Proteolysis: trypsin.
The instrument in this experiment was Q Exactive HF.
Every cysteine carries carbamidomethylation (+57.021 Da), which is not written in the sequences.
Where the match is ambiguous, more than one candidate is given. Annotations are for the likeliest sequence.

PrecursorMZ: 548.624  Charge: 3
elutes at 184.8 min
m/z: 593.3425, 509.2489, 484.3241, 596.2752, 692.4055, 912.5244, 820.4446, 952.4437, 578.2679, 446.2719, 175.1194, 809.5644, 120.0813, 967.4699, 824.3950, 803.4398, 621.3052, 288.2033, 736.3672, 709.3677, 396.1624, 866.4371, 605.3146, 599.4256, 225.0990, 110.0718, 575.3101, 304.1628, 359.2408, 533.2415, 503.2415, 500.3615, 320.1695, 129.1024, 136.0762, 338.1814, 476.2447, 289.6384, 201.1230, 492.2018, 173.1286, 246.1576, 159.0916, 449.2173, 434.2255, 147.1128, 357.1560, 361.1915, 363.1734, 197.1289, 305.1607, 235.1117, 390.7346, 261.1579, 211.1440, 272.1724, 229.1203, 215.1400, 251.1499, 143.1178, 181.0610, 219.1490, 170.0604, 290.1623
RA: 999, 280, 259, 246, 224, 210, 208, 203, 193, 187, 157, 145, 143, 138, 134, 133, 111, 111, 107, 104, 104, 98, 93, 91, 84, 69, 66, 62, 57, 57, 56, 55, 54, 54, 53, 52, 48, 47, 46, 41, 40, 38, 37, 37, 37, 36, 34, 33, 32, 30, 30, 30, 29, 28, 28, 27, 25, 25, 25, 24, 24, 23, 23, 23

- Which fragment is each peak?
  175.1194 y1, 246.1576 y2, 359.2408 y3, 446.2719 y4, 593.3425 y5, 692.4055 y6, 225.0990 b2, 396.1624 b4, 509.2489 b5, 596.2752 b6, 709.3677 b7, 824.3950 b8, 952.4437 b9, 803.4398 y7-NH3, 578.2679 b6-H2O, 289.6384 b6-H2O++, 173.1286 int LS-CO, 201.1230 int LS, 229.1203 int LD, 110.0718 immonium H, 120.0813 immonium F

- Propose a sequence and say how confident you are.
  HSGNLSLDQVFSIAR
ID confidence: near certain

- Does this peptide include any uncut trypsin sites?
  No.